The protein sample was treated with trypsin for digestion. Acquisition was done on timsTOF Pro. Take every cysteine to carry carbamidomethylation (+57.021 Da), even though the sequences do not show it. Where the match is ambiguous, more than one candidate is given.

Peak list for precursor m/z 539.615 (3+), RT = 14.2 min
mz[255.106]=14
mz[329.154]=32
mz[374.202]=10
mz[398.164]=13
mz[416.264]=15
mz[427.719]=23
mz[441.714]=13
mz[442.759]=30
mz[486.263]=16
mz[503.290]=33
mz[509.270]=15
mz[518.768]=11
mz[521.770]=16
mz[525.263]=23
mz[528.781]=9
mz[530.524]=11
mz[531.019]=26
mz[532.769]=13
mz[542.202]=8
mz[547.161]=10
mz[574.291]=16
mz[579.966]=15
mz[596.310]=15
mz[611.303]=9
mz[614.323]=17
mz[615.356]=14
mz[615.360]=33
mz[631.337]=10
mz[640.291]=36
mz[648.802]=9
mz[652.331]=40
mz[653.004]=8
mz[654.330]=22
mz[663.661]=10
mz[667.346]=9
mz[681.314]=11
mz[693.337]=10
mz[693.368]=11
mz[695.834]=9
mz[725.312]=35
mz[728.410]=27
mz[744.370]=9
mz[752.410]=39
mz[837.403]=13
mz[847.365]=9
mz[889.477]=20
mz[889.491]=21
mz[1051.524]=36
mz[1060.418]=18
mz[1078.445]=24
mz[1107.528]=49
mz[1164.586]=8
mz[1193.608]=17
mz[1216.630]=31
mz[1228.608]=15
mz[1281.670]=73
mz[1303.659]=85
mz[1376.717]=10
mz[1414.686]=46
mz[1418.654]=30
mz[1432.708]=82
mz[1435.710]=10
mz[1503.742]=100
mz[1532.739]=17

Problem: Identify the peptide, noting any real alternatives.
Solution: LAESAQQHHQAQLR
Probability: 0.99

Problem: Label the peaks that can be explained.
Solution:
416.264: y3 +QLR
615.356: y5 +QA
752.410: y6 +H
889.477: y7 +H
509.270: y8++ +Q
1216.630: y10 +AQ
1303.659: y11 +S
652.331: y11++
1432.708: y12 +E
1503.742: y13 +A
1414.686: y12-H2O

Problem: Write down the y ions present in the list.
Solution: y3, y5, y6, y7, y8, y10, y11, y12 and y13.

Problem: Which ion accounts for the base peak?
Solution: Identity of m/z 1503.742: y13 - the last 13 residues (AESAQQHHQAQLR), charge 1+.